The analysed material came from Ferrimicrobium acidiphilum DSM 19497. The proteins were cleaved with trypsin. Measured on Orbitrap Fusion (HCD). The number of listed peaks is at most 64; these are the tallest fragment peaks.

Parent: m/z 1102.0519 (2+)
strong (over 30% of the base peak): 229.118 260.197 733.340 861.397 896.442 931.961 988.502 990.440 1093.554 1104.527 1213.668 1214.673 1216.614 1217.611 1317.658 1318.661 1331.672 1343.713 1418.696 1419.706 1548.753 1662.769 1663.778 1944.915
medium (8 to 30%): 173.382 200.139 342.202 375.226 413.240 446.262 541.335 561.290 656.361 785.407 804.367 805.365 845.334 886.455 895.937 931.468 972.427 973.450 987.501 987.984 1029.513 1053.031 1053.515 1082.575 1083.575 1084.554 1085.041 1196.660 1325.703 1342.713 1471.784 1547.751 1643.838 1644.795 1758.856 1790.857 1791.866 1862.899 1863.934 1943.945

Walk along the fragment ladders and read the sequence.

With m/z 1102.0519 and charge 2+, the precursor has a neutral mass of 2202.089 Da.

y series, read from the C-terminus, beginning at water plus a proton (19.018):
y2 260.197: +241.179 = a gap that may be K + L/I (this step gives no order)
y3 375.226: +115.029 = D
y4 446.262: +71.036 = A
y5 561.290: +115.028 = D
y7 733.340: +172.050 = a gap that may be D + G (this step gives no order)
y8 804.367: +71.027 = A
y9 861.397: +57.030 = G
y10 990.440: +129.043 = E
y12 1216.614: +226.174 = perhaps L/I + L/I
y13 1317.658: +101.044 = T
y14 1418.696: +101.038 = T
y15 1547.751: +129.055 = E
y16 1662.769: +115.018 = D
y17 1790.857: +128.088 = K
Delta mass, final y ion to intact peptide (MH+): 412.24 = an unassigned stretch

Stepping through the b ions from the N-terminus, beginning from a proton (1.007):
b2 229.118: +228.111 = a gap that may be D + L/I, or E + V, or M + P (this step gives no order)
b3 342.202: +113.084 = L/I
b4 413.240: +71.038 = A
b5 541.335: +128.095 = K
b6 656.361: +115.026 = D
b7 785.407: +129.046 = E
b8 886.455: +101.048 = T
b9 987.501: +101.046 = T
b11 1213.668: +226.167 = perhaps L/I + L/I
b12 1342.713: +129.045 = E

Result: [228.111]LAKDETT[226.167]EGA[172.050]DAD[241.179], incomplete where a mass is shown. L = Leu or Ile.

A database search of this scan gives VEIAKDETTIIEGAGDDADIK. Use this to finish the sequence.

228.111 = VE (calculated 228.111)
226.167 = II (calculated 226.168)
172.050 = GD (calculated 172.048)
241.179 = IK (calculated 241.179)
The peptide's calculated mass is 2202.090 Da.

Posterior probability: 0.99
Marked peaks:
861.397  y_9
1093.554  precursor-NH3^2+
990.440  y_10
260.197  y_2
1318.661  y_13 isotope
1217.611  y_12 isotope
1419.706  y_14 isotope
1214.673  b_11 isotope
1343.713  b_12 isotope
733.340  y_7
1216.614  y_12
1213.668  b_11
1662.769  y_16
1317.658  y_13
229.118  b_2
1418.696  y_14
342.202  b_3
656.361  b_6
1342.713  b_12
446.262  y_4
413.240  b_4
785.407  b_7
561.290  y_5
1083.575  b_10-NH3
987.501  b_9
1547.751  y_15
886.455  b_8
1082.575  b_10-H2O
200.139  internal AK
987.984  y_19^2+
895.937  y_17^2+
972.427  y_10-H2O
931.468  y_18^2+
1325.703  b_12-NH3
541.335  b_5
804.367  y_8
1790.857  y_17
1196.660  b_11-NH3
375.226  y_3